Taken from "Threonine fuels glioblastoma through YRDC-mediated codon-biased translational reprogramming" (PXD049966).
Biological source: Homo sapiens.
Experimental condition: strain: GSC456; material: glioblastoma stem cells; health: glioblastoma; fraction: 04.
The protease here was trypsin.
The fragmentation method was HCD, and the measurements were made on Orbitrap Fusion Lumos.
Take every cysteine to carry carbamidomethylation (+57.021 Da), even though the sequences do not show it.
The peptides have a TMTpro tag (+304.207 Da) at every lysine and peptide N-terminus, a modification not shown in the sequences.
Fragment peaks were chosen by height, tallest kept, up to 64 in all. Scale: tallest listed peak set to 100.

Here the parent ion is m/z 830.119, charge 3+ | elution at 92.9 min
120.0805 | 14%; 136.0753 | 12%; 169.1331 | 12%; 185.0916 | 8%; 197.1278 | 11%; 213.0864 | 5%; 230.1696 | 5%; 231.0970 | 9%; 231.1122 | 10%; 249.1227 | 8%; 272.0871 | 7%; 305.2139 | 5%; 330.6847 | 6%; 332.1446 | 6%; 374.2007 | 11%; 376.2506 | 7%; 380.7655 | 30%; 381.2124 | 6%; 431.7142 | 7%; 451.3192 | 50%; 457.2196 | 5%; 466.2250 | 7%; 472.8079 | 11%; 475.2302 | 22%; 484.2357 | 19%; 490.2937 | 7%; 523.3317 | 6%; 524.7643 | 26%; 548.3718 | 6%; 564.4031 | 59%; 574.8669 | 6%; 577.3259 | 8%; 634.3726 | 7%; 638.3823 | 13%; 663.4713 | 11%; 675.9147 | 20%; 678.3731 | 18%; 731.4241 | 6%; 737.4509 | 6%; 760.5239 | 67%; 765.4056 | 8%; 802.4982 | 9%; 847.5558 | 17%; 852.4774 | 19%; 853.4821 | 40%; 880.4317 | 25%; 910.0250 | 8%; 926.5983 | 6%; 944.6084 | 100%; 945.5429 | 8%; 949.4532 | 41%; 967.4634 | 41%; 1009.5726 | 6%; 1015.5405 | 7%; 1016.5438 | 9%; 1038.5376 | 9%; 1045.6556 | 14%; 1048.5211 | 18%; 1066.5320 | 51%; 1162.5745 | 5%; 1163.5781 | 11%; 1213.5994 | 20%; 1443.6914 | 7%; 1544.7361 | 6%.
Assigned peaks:
m/z 451.3192: y1
m/z 564.4031: y2
m/z 663.4713: y3
m/z 760.5239: y4
m/z 380.7655: y4++
m/z 847.5558: y5
m/z 944.6084: y6
m/z 472.8079: y6++
m/z 1045.6556: y7
m/z 523.3317: y7++
m/z 638.3823: y9++
m/z 376.2506: b1
m/z 490.2937: b2
m/z 577.3259: b3
m/z 678.3731: b4
m/z 765.4056: b5
m/z 880.4317: b6
m/z 967.4634: b7
m/z 1066.5320: b8
m/z 1213.5994: b9
m/z 1443.6914: b11
m/z 1544.7361: b12
m/z 926.5983: y6-H2O
m/z 949.4532: b7-H2O
m/z 1048.5211: b8-H2O
m/z 1038.5376: a8
m/z 169.1331: int PV-CO
m/z 185.0916: int PS
m/z 197.1278: int PV
m/z 213.0864: int TE-H2O
m/z 231.0970: int TE
m/z 231.1122: int FT-H2O
m/z 249.1227: int FT
m/z 332.1446: int TET
m/z 381.2124: int PSPV
m/z 120.0805: imm. F
m/z 305.2139: intact tag
Interpretation: ANSTSDSVFTETPSPVLK
Match confidence: 0.99
Lower-ranked matches: none close
PTMs: only the fixed ones; Molecular formula: C97[13C]14H180N22[15N]4O37; Calculated monoisotopic mass: 2487.3354 Da; Share of listed intensity explained: 71%; From protein: Cdc42 effector protein 3 (CDC42EP3, Q9UKI2); Residues: 87-104; Protein's organism: Homo sapiens; Observed mass: 2487.335 Da; Stretches of unproven order: T10-E11